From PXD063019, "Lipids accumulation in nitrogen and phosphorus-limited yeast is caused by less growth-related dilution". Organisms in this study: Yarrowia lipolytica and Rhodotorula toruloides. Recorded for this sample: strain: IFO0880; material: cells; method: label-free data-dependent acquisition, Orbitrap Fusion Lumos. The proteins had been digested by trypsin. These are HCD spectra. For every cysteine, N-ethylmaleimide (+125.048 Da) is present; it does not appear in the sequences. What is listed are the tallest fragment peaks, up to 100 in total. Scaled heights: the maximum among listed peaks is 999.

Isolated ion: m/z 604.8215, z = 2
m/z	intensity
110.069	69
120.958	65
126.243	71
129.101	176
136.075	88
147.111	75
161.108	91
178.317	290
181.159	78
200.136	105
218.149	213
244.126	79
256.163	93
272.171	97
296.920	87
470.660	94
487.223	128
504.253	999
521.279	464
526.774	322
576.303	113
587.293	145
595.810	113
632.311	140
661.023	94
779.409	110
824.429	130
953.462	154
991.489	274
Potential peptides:
#1 GVVETHRPDAK (99%)
Chemical formula: C51H85N17O17
Precursor error: -2.1 ppm
Explained intensity: 39%
Bond coverage: 7 of 10
Specificity: one end was not made by the enzyme
Residues whose order the peaks leave open: T5-R7, P8-D9
Fragment annotation:
y9^2+	526.774
b9	991.489
y2	218.149
a2	129.101
y8	953.462
y7	824.429
parent-H2O^2+	595.810
y10^2+	576.303
b7	779.409
y2-H2O	200.136
b3	256.163
y1	147.111
immonium H	110.069